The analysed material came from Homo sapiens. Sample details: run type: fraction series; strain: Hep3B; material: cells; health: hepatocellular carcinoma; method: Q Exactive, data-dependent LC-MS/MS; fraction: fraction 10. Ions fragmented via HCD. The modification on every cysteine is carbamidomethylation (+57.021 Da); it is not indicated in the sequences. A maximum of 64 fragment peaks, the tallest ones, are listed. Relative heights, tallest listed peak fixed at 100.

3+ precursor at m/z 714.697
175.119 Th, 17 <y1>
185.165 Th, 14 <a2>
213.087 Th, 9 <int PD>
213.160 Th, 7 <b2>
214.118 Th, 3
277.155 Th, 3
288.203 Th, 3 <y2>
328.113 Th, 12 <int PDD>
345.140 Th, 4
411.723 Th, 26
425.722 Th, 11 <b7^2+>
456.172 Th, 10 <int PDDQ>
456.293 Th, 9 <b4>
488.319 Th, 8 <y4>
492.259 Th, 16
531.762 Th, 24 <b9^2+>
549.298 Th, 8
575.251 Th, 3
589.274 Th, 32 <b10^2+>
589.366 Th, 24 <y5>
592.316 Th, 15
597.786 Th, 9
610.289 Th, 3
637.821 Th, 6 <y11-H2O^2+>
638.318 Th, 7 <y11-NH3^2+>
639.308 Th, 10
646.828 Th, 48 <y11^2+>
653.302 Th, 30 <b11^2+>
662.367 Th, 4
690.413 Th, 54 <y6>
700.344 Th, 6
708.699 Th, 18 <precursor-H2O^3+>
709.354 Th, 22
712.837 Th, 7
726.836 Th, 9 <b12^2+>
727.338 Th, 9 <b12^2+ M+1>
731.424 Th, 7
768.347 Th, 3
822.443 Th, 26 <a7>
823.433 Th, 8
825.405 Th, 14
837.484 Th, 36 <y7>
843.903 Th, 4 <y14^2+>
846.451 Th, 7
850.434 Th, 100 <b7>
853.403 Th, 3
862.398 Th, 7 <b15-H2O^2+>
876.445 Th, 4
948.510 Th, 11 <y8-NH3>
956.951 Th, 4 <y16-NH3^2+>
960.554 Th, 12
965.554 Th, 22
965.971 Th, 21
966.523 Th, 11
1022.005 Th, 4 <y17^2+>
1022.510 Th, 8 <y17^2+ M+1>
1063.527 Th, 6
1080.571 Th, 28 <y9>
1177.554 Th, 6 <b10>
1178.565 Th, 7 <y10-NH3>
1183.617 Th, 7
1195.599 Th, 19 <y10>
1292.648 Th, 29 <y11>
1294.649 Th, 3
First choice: VLSRPCHPDDQFTTSILR - 99%
Modified residues: only the fixed ones | Molecular formula: C92H148N28O29S | Theoretical neutral mass: 2141.0688 Da | Explained intensity: 71% | Bonds covered: 13 of 17 | Source protein: Integrator complex subunit 3 (INTS3, Q68E01) | Position in protein: 861-878 | Organism: Homo sapiens | Residues whose order the peaks leave open: S3-R4, P5-H7, S15-I16